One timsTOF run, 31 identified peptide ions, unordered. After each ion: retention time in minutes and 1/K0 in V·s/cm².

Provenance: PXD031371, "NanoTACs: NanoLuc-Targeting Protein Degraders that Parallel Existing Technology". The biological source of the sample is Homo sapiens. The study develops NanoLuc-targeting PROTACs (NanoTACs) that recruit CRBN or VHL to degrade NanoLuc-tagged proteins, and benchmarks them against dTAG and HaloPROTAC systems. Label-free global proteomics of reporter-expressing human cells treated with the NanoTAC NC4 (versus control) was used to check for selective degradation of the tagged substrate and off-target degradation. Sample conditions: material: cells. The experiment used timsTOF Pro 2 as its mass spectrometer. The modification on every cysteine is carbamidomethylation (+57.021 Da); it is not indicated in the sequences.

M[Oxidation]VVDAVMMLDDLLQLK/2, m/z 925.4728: 118.5 min, 1/K0 1.128
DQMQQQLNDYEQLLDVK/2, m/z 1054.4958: 101.5 min, 1/K0 1.163
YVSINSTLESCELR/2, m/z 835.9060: 76.6 min, 1/K0 1.042
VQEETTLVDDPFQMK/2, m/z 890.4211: 88.1 min, 1/K0 1.077
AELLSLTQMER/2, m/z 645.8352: 81.3 min, 1/K0 0.934
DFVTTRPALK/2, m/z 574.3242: 51.5 min, 1/K0 0.872
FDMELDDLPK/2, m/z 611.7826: 88.3 min, 1/K0 0.894
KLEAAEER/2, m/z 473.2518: 11.4 min, 1/K0 0.808
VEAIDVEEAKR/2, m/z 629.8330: 42.3 min, 1/K0 0.924
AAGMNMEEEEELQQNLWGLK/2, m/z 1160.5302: 99.6 min, 1/K0 1.203
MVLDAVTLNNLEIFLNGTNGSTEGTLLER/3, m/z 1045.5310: 115.2 min, 1/K0 1.058
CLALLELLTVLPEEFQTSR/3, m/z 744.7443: 118.7 min, 1/K0 0.994
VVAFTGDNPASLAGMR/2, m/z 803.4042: 83.2 min, 1/K0 1.017
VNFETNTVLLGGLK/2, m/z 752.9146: 91.6 min, 1/K0 0.988
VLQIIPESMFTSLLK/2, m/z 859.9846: 112.3 min, 1/K0 1.084
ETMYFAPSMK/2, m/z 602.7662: 68.3 min, 1/K0 0.881
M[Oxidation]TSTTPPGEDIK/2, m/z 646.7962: 67.4 min, 1/K0 0.917
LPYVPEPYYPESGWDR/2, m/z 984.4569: 94.3 min, 1/K0 1.122
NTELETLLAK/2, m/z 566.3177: 75.2 min, 1/K0 0.879
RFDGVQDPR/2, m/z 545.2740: 37.0 min, 1/K0 0.850
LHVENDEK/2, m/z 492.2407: 11.6 min, 1/K0 0.811
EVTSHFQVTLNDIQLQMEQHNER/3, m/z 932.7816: 88.3 min, 1/K0 1.033
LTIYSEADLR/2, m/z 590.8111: 69.2 min, 1/K0 0.881
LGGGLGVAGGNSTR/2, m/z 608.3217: 44.0 min, 1/K0 0.892
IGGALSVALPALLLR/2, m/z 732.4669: 108.9 min, 1/K0 0.969
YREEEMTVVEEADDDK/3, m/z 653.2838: 58.2 min, 1/K0 0.883
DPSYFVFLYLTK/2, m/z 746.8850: 111.3 min, 1/K0 0.992
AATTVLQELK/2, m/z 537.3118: 62.2 min, 1/K0 0.860
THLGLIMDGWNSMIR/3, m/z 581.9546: 97.4 min, 1/K0 0.806
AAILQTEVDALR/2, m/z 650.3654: 80.2 min, 1/K0 0.928
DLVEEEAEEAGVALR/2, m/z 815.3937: 92.8 min, 1/K0 1.021